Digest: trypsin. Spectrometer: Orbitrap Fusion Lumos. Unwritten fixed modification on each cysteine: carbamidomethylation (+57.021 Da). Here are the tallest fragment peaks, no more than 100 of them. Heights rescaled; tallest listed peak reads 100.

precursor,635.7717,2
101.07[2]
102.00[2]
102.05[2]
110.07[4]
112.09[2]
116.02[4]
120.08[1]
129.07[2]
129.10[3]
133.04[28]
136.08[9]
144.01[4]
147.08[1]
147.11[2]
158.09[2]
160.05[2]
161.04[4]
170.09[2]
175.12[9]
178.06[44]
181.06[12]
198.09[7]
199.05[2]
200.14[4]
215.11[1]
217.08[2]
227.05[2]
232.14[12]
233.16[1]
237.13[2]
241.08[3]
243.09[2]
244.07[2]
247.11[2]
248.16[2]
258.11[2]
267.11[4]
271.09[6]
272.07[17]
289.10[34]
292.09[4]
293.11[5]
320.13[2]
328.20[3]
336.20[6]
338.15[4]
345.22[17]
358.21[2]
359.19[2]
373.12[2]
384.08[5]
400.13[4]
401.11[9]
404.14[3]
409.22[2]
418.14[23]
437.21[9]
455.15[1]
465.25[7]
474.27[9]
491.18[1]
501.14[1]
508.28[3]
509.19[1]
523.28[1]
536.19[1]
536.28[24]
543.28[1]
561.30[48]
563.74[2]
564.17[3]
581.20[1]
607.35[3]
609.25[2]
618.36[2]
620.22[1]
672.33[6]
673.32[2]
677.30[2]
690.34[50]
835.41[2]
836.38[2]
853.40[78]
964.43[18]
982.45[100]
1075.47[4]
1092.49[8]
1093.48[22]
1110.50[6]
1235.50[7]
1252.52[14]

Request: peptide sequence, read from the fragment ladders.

Taking the precursor at m/z 635.7717 with its charge of 2+, we get a neutral mass of 1269.529 Da.

y series, C-terminal end first, starting from the mass of water plus a proton (19.018):
y1 175.12: +156.10 = R
y2 232.14: +57.02 = G
y3 345.22: +113.08 = L/I
y4 474.27: +129.05 = E
y5 561.30: +87.03 = S
y6 690.34: +129.04 = E
y7 853.40: +163.06 = Y
y8 982.45: +129.05 = E
y9 1110.50: +128.05 = Q
How far from the last y ion to MH+? 160.04 = C(+57.02)

The b-ion series, read from the N-terminus, with a start of 1.007 (one proton):
b2 289.10: +288.09 = a gap consistent with C(+57.02) + Q
b3 418.14: +129.04 = E
b4 581.20: +163.06 = Y

The peptide assignment is CQEYESELGR, for which the calculated mass is 1269.530 Da. The masses do not tell L from I, so that choice is not read from the ladders.

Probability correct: 0.99
Ion assignments: 101.07 (imm(Q)); 102.05 (imm(E)); 112.09 (imm(R-NH3)); 133.04 (a1); 136.08 (imm(Y)); 158.09 (y1-NH3); 175.12 (y1); 215.11 (y2-NH3); 217.08 (int(ES)); 232.14 (y2); 258.11 (int(QE)); 271.09 (b2-H2O); 272.07 (b2-NH3); 289.10 (b2); 293.11 (int(EY)); 328.20 (y3-NH3); 345.22 (y3); 400.13 (b3-H2O); 401.11 (b3-NH3); 418.14 (b3); 474.27 (y4); 509.19 (int(EYES)); 561.30 (y5); 564.17 (b4-NH3); 581.20 (b4); 672.33 (y6-H2O); 690.34 (y6); 836.38 (y7-NH3); 853.40 (y7); 964.43 (y8-H2O); 982.45 (y8); 1092.49 (y9-H2O); 1093.48 (y9-NH3); 1110.50 (y9)